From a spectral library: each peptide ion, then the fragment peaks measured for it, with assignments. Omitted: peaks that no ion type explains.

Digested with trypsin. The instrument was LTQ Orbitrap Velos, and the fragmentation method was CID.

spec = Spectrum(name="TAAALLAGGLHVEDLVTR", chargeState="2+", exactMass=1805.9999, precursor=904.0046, productMz=[410.2392, 428.2503, 488.3189, 523.3247, 541.3325, 594.3614, 603.3452, 612.3715, 633.8436, 651.3830, 690.3882, 708.4030, 726.4127, 732.3873, 746.9244, 782.4468, 782.9455, 817.9617, 831.4592, 839.5038, 968.5165, 976.5582, 1075.6254, 1138.6213, 1195.6451, 1204.6770, 1266.6777, 1319.6957, 1379.7625, 1531.8499], intensity=[14, 11, 50, 21, 10, 19, 14, 8, 7, 10, 17, 14, 12, 25, 13, 9, 11, 14, 26, 11, 67, 18, 20, 37, 100, 9, 70, 37, 27, 8], ann=["b5-H2O", "b5", "y4", "b6-H2O", "b6", "b7-H2O", "y5", "b7", "y12++", "b8-H2O", "y13++", "b9-H2O", "b9", "y6", "y14++", "y15++", "y15++ iso1", "y16++", "y7", "b10", "y8", "b11", "b12", "y10", "y11", "b13", "y12", "b14", "y13", "b16"])
Match probability: 0.99